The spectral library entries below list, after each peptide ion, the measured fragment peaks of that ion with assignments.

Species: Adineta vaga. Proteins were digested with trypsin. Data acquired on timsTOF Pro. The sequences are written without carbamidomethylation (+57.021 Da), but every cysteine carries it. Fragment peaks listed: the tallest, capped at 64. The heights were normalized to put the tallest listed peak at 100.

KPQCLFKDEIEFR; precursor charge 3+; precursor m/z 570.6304
218.150 10
322.191 31 y2
336.203 14 b3-18
337.184 17 b3-17
338.208 12
381.190 12
386.151 11 int PQC
448.176 11
451.233 29 y3
469.244 18
488.756 9
496.250 11
497.219 23 b4-17
499.230 15
500.242 12
514.250 9 b4
521.255 9
527.937 29
528.264 10
528.592 13
532.262 11
543.284 10
544.935 13
558.244 9
558.948 13
564.311 58 y4
564.958 15 p-17^3+
565.617 10
572.511 13
582.302 11
583.331 9
585.053 11
608.327 11
616.327 21
618.314 19
627.328 53 b5
633.330 11
646.299 14
656.642 13
676.341 18 y5-17
679.331 9
693.360 46 y5
734.352 13 y11-17^2+
734.367 10
739.372 18
739.893 9
742.867 21 y11^2+
746.406 10 a6
748.391 22
749.349 13
774.374 16
774.403 24 b6
782.388 15 y12-18^2+
782.877 10 y12-17^2+
791.385 74 y12^2+
791.398 20
803.930 13
808.386 100 y6
840.385 11
871.421 11
936.468 29 y7
937.487 18
1011.527 10
1357.672 12
Match confidence: confident, 99%

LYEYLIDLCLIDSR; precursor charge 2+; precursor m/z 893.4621
249.161 17 a2
270.145 5
277.155 24 b2
293.112 15 int YE
340.259 5
377.177 20 y3
389.189 7
406.199 66 b3
411.230 9
429.241 7
455.288 5 int LIDL
456.178 29 int YEY
490.262 20 y4
501.279 7
505.267 7 int YLID
519.281 21 int EYLI
541.268 23 a4
569.261 53 b4
588.299 5
598.323 8
603.343 18 y5
615.359 6
632.363 14
636.342 6
637.324 11
654.350 41 a5
659.372 5
677.357 17
682.343 64 b5
690.862 8 y11^2+
695.324 5
711.400 10
729.886 5
744.731 5
745.424 6
750.413 7
763.375 54 y6
790.437 14
795.434 19 b6
796.426 11
797.364 7
821.907 5
837.462 5
842.549 9
844.895 5
876.461 48 y7
878.453 8
885.505 8
895.424 5
910.453 22 b7
911.470 10
963.532 7
991.487 100 y8
1023.539 7 b8
1030.264 6
1076.610 9
1104.569 79 y9
1217.654 25 y10
1280.621 6
1280.957 19
1281.293 9
1380.721 13 y11
1381.708 17
1510.753 5
Match confidence: confident, 99%

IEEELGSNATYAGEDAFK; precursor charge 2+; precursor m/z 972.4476
243.135 17 b2
259.093 11 int EE
262.137 7
354.166 5 b3-18
360.159 5
372.178 34 b3
374.188 6
388.133 13 int EEE
455.216 6
473.227 20 a4
480.247 29 y4
483.214 6 b4-18
485.261 6
486.268 7
496.282 6
501.220 100 b4
504.212 7
511.201 6
531.217 6
558.253 15
586.310 37 a5
614.303 59 b5
653.313 12 b6-18
666.307 64 y6
671.324 31 b6
701.310 7
714.326 7
722.347 11 y14^2+
730.372 11
737.347 62 y7
740.351 19 b7-18
758.353 21 b7
760.350 5
785.346 8
787.370 7
787.872 8
790.372 7
851.381 16 y16^2+
854.393 10 b8-18
872.399 5 b8
900.408 54 y8
916.405 6
943.437 18 b9
945.442 10
955.953 6
963.441 34 p-18^2+
964.416 5
1001.457 55 y9
1009.447 6
1026.485 6 b10-18
1027.464 9 b10-17
1044.484 17 b10
1072.499 32 y10
1186.511 11
1186.535 5 y11
1186.554 5
1187.547 8 y11 iso1
1273.543 8
1273.573 12 y12
1274.572 16 y12 iso1
1279.586 11
1330.596 42 y13
1443.674 8 y14
1572.726 6 y15
Match confidence: confident, 99%